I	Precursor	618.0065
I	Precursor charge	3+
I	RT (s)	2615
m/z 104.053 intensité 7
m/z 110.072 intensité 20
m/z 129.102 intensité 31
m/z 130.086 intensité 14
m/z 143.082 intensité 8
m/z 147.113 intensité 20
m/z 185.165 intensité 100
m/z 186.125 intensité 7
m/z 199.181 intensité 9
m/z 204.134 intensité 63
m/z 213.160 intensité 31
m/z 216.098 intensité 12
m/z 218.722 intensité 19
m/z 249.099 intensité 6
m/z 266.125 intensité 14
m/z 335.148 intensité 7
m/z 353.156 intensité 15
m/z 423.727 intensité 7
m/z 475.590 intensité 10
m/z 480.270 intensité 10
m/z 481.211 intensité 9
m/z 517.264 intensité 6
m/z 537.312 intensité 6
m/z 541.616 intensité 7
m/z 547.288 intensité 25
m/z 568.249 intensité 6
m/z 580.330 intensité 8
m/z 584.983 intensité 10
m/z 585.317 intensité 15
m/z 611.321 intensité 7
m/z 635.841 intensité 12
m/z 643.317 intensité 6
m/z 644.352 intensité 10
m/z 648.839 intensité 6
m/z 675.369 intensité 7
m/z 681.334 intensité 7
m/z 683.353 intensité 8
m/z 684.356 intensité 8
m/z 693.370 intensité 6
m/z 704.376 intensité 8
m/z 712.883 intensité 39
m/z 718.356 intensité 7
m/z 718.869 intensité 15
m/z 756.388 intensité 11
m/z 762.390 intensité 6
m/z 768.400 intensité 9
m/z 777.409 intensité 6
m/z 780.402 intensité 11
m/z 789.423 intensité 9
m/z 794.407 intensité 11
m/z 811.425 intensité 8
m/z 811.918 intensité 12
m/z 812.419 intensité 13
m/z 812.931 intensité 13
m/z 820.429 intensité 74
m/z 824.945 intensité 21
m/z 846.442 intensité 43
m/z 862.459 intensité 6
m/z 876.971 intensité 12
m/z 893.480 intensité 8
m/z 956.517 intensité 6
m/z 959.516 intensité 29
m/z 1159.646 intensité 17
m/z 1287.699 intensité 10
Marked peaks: 147.113 is y1; 204.134 is y2; 675.369 is y6; 789.423 is y7; 846.442 is y8; 423.727 is y8^2; 959.516 is y9; 480.270 is y9^2; 1159.646 is y11; 580.330 is y11^2; 1287.699 is y12; 644.352 is y12^2; 712.883 is y13^2; 820.429 is y15^2; 547.288 is y15^3; 876.971 is y16^2; 584.983 is y16^3; 213.160 is b2; 693.370 is b6; 780.402 is b7; 893.480 is b8; 824.945 is b15^2; 129.102 is y1-H2O; 130.086 is y1-NH3; 186.125 is y2-H2O; 635.841 is y12-NH3^2; 704.376 is y13-NH3^2; 768.400 is y14-NH3^2; 811.425 is y15-H2O^2; 811.918 is y15-NH3^2; 762.390 is b7-H2O; 185.165 is a2; 216.098 is internal-SQ; 266.125 is internal-QH; 335.148 is internal-SQH-H2O; 353.156 is internal-SQH; 110.072 is Imm-H; 585.317 is y16^3 iso1; 812.419 is y15-NH3^2 iso1
Match: VISQHQSLLGNIRSDGK, probability 0.99
Mods: none; Elemental formula: C78H134N26O26; Intensity explained: 79%; Cleavages seen: 12 of 16; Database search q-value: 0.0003; From protein: ATP synthase F(1) complex subunit alpha, mitochondrial (Atp5f1a, Q03265); Species: Mus musculus; Measured neutral mass: 1850.998 Da; Order not shown by the fragments: S3-Q4, I12-D15

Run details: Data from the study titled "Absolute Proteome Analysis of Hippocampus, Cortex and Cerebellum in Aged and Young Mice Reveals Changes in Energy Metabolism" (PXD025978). Sample source (organism): Mus musculus. The sample: strain: C57BL/10J; extract: SDS lysate, MED FASP LysC and trypsin digest. The enzyme used for digestion was trypsin. Tandem mass spectra were obtained on Q Exactive HF by means of HCD fragmentation.